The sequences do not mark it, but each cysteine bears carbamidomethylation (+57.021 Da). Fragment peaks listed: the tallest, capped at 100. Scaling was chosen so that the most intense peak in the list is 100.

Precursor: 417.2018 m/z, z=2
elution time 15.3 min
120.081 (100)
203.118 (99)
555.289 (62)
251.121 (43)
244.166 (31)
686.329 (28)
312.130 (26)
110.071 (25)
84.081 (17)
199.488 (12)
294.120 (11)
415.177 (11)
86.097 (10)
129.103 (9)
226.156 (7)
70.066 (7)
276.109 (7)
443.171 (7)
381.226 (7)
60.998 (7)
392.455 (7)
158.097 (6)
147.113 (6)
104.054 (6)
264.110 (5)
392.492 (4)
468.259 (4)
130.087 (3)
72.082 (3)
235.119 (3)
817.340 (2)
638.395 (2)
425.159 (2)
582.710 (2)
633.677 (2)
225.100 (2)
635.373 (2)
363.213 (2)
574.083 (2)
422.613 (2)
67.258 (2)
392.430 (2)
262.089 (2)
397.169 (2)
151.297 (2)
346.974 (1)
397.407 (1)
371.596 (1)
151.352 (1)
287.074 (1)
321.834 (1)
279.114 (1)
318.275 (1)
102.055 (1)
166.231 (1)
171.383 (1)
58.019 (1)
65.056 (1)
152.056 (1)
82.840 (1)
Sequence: FMSSHPK
ID confidence: 0.99
Modifications: none; Calculated mass: 832.3902 Da; Precursor mass error: -1.3 ppm; Cleavages seen: 6 of 6; Precursor neutral mass: 832.389 Da; Residues the ladder does not order: none
Matched peaks: [(70.066, "imm. P"), (84.081, "imm. K-NH3"), (104.054, "imm. M"), (110.071, "imm. H"), (120.081, "imm. F"), (129.103, "y1-H2O+"), (130.087, "y1-NH3+"), (147.113, "y1+"), (225.100, "SH internal"), (226.156, "y2-H2O+"), (235.119, "HP internal"), (244.166, "y2+"), (251.121, "a2+"), (279.114, "b2+"), (294.120, "SSH-H2O internal"), (312.130, "SSH internal"), (363.213, "y3-H2O+"), (381.226, "y3+"), (443.171, "MSSH internal"), (468.259, "y4+"), (555.289, "y5+"), (686.329, "y6+")]

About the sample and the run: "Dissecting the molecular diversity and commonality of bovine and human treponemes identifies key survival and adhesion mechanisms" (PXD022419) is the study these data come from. Sample conditions: organism: Treponema phagedenis; material: cell pellet. Proteins were subjected to digestion with trypsin. These spectra were measured on Q Exactive.